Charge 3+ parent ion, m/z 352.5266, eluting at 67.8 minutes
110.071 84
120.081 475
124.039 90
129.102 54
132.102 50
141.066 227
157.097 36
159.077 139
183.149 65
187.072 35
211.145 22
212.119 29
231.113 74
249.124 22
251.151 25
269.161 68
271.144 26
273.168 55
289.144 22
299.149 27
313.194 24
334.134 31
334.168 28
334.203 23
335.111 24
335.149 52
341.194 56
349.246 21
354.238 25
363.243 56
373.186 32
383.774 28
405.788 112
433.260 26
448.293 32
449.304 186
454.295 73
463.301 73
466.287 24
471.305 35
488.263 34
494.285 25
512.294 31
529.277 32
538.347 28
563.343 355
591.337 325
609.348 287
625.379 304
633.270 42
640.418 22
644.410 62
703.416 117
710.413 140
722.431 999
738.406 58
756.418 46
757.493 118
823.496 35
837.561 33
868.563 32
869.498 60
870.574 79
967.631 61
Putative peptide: GEFPSRIHL
P(correct): 0.99
Other candidates: none
Chemical formula: C48H74N14O13
Monoisotopic mass: 1054.5560 Da
Precursor mass error: +1.9 ppm
Matched intensity: 46%
Bonds covered: 6 of 8
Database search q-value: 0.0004
Identified fragments: y1 = 132.102 | y2 = 269.161 | y4 = 538.347 | y5 = 625.379 | y5^2 = 313.194 | y6 = 722.431 | y7 = 869.498 | b2 = 187.072 | y2-H2O = 251.151 | a2 = 159.077 | PSR internal = 341.194 | FPSR internal = 488.263 | SRIH internal = 494.285 | PSRIH internal = 591.337 | imm(H) = 110.071 | imm(F) = 120.081

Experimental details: Sample origin: Homo sapiens. Sample details: material: primary tumor tissue (colon); clinical group: colorectal adenocarcinoma; extract: HLA class I peptides (W6/32 immunoprecipitation). Proteolytic digestion was not part of the sample preparation. The mass spectrometer was Orbitrap Ascend.